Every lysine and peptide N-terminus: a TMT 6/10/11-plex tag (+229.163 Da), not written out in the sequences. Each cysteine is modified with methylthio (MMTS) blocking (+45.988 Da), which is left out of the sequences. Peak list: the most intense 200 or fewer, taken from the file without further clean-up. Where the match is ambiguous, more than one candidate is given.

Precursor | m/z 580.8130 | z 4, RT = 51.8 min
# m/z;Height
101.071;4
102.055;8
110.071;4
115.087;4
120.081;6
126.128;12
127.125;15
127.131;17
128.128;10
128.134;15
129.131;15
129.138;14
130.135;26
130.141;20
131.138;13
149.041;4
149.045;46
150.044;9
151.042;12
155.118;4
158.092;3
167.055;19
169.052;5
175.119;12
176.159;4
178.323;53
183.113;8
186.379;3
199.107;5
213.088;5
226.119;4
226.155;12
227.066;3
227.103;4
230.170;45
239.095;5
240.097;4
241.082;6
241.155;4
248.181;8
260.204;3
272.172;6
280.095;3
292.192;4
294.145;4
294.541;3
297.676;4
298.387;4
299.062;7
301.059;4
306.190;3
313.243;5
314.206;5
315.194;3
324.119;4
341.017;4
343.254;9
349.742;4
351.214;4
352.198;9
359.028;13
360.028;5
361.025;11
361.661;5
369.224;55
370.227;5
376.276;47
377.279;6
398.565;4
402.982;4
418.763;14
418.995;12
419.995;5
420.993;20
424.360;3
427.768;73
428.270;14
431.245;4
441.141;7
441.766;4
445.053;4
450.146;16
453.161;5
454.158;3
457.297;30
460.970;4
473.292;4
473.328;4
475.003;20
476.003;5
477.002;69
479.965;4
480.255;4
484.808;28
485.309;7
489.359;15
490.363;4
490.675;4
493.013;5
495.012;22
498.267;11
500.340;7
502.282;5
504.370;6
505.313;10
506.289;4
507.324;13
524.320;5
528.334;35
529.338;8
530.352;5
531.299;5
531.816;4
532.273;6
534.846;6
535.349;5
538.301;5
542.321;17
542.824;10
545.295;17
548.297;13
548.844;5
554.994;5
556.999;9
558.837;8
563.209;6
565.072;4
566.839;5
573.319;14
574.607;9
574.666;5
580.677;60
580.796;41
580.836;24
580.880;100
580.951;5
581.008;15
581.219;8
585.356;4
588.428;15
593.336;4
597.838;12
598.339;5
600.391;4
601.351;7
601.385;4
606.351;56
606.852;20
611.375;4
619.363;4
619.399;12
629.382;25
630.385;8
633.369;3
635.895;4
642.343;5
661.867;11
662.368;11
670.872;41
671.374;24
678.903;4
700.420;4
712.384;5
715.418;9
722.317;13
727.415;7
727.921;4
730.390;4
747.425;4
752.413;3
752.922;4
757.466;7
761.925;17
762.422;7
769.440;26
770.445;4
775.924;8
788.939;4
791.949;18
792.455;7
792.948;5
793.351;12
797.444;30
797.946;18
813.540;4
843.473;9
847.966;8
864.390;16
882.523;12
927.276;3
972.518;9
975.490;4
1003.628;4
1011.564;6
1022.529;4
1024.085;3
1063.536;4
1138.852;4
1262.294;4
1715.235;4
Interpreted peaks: imm Q (101.071), imm E (102.055), reporter ion (126.128), reporter ion (127.125), reporter ion (127.131), reporter ion (128.128), reporter ion (128.134), reporter ion (129.131), reporter ion (129.138), reporter ion (130.135), reporter ion (130.141), reporter ion (131.138), y1-NH3 (158.092), y1 (175.119), intact tag (230.170), y2 (272.172), b1 (343.254), y3-H2O (351.214), y3-NH3 (352.198), y3 (369.224), y3 M+1 (370.227), b2 (457.297), y4-H2O (480.255), y6 2+ (484.808), y6 2+ M+1 (485.309), y4 (498.267), a3 (500.340), b3 (528.334), b3 M+1 (529.338), y7 2+ (542.321), y7 2+ M+1 (542.824), y5-H2O (593.336), y8-NH3 2+ (597.838), y8-NH3 2+ M+1 (598.339), KIE internal (600.391), QDK internal (601.351), a4 (601.385), y8 2+ (606.351), y8 2+ M+1 (606.852), b4-H2O (611.375), b4 (629.382), b4 M+1 (630.385), y9-H2O 2+ (661.867), y9-H2O 2+ M+1 (662.368), y9 2+ (670.872), y9 2+ M+1 (671.374), b5 (700.420), DKIE internal (715.418), y10 2+ (727.415), y10 2+ M+1 (727.921), EQDK internal (730.390), y11-H3PO4 2+ (761.925), y11-H3PO4 2+ M+1 (762.422), b6-H3PO4 (769.440), b6-H3PO4 M+1 (770.445), y12-H3PO4 2+ (797.444), y12-H3PO4 2+ M+1 (797.946), y13-H3PO4 2+ (847.966), b7-H3PO4 (882.523), b8-H3PO4 (1011.564)
Putative peptide: LNATAS[Phospho]LEQDKIEPPR [99%]
PTMs: phosphorylation on S6; Formula: C92[13C]8H169N24[15N]2O34P; Calculated mass: 2319.2241 Da; Precursor mass error: -0.5 ppm; Bond coverage: 14 of 15; Source protein: Wolframin (Wfs1, P56695); Species: Mus musculus; Observed mass: 2319.223 Da; Residues whose order the peaks leave open: K11-I12

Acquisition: The sample originates from Mus musculus. The sample: strain: C57BL/6J; material: quadriceps muscle; extract: TiO2 phosphopeptide enrichment (acetyl-lysine flow-through); sex: male; mixed groups: young, aged, aged + Corylin, pooled reference. Proteins were proteolysed with trypsin. MS used: Orbitrap Fusion Lumos.